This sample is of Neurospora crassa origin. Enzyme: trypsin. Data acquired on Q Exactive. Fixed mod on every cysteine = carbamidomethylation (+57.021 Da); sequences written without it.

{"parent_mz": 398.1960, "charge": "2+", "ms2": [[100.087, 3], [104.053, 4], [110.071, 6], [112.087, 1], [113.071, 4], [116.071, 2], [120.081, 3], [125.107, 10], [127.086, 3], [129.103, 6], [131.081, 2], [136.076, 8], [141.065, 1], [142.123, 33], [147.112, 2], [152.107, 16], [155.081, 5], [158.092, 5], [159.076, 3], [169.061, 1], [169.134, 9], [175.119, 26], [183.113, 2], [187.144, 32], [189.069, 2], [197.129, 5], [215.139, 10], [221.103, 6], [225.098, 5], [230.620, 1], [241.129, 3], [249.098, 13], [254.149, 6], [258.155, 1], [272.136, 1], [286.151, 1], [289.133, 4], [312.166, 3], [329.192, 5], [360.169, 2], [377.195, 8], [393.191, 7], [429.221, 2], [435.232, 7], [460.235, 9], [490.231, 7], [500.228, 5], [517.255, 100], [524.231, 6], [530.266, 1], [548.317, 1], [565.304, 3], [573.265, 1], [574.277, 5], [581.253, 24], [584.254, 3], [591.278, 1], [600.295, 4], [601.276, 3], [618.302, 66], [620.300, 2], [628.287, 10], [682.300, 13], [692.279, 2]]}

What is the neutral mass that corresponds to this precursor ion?
Computed: 794.377 Da. Method: (m/z − 1.00728) × 2.

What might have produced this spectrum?
LTGM(+15.99)AMR, probability 0.98

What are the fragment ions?
104.053: Imm-M, 112.087: Imm-R-NH3, 158.092: y1-NH3, 175.119: y1, 187.144: a2, 197.129: b2-H2O, 215.139: b2, 254.149: b3-H2O, 289.133: y2-NH3, 360.169: y3-NH3, 377.195: y3, 460.235: y4-CH4SO, 490.231: b5, 517.255: y5-CH4SO, 524.231: y4, 581.253: y5, 618.302: y6-CH4SO, 682.300: y6